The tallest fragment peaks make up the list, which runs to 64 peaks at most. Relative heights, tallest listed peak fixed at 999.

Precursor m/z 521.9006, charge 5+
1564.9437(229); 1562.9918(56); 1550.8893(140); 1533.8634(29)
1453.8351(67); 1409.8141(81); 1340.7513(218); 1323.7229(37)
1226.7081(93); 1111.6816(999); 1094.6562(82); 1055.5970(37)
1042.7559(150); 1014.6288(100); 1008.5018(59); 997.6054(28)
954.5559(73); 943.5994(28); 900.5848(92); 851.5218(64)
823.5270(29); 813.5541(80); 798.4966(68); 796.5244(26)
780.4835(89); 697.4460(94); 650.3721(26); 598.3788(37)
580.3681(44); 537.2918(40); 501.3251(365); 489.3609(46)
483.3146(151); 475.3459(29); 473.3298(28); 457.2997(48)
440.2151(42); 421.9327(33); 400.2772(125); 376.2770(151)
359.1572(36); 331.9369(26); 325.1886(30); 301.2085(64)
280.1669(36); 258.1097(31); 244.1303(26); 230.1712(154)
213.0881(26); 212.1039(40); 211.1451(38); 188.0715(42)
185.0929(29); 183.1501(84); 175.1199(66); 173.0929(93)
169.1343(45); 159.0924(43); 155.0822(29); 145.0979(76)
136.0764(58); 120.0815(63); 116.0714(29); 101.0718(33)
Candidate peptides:
  (+229.16)-AVTPVTAADPLNDPNSPLAK(+229.16)R [99%]
Mods: a TMT 6/10/11-plex tag on the N-terminus and a TMT 6/10/11-plex tag on K20
Precursor error: +1.0 ppm
Backbone bonds with an ion: 15 of 20
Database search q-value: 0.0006
Protein match: Peptidoglycan-associated lipoprotein (opcL, Q0K7W6)
Stretches of unproven order: A7-D9, P17-K20
Fragment annotation: y8 (1111.6816), b3 (501.3251), y10 (1340.7513), whole tag (230.1712), b3-18 (483.3146), y12 (1550.8893), b2 (400.2772), y7 (1014.6288), b5 (697.4460), y9 (1226.7081), internal-TA (173.0929), y6 (900.5848), b6-18 (780.4835), internal-PL-28 (183.1501), y8-17 (1094.6562), y5 (813.5541), internal-TA-28 (145.0979), b6 (798.4966), y11 (1453.8351), y1 (175.1199), b7-18 (851.5218), b1 (301.2085), b4-18 (580.3681), internal-DPLN (440.2151), internal-PN (212.1039), internal-PL (211.1451), b9 (1055.5970), y10-17 (1323.7229), b4 (598.3788), internal-TAAD (359.1572), internal-AAD (258.1097), internal-PLN (325.1886), internal-SP (185.0929), internal-TA-18 (155.0822), y12-17 (1533.8634), y7-17 (997.6054), a3 (473.3298), internal-DP (213.0881), y5-17 (796.5244), internal-TAA (244.1303)

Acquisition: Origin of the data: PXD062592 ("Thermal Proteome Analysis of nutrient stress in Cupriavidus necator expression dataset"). The sample under study is from Cupriavidus necator H16. Recorded for this sample: strain: H16; material: cells. The digestion used trypsin. Tandem mass spectra were obtained on Q Exactive. Multiply charged fragments may be listed at their singly charged m/z, since the data were charge-deconvoluted.